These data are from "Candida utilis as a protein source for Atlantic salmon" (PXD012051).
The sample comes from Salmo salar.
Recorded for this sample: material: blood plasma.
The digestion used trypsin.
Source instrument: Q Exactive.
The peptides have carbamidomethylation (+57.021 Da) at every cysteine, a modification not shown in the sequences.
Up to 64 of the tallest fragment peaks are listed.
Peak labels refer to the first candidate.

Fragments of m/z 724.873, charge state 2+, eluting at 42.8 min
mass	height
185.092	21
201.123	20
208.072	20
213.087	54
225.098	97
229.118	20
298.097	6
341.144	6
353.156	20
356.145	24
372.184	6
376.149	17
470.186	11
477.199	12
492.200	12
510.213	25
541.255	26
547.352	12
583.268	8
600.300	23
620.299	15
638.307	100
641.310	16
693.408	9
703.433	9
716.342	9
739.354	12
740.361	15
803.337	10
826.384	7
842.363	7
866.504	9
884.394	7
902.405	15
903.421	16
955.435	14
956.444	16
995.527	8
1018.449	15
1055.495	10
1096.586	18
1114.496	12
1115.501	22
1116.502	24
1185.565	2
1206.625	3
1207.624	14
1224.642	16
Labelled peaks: 225.098 [b2], 353.156 [b3], 547.352 [y5], 703.433 [y7], 803.337 [b7], 866.504 [y8], 884.394 [b8-H2O], 902.405 [b8], 995.527 [y9], 1096.586 [y10], 1185.565 [b11-H2O], 1206.625 [y11-H2O], 1207.624 [y11-NH3], 1224.642 [y11]
Rank 1: SHQTEYGVSTLVK
Conf.: almost certain, 99%
Close rivals: none close
Mods: none | Calculated mass: 1447.7307 Da | Share of listed intensity explained: 28% | Neutral mass: 1447.731 Da | Specificity: one end was not made by the enzyme | Order not shown by the fragments: S1-H2, S9-K13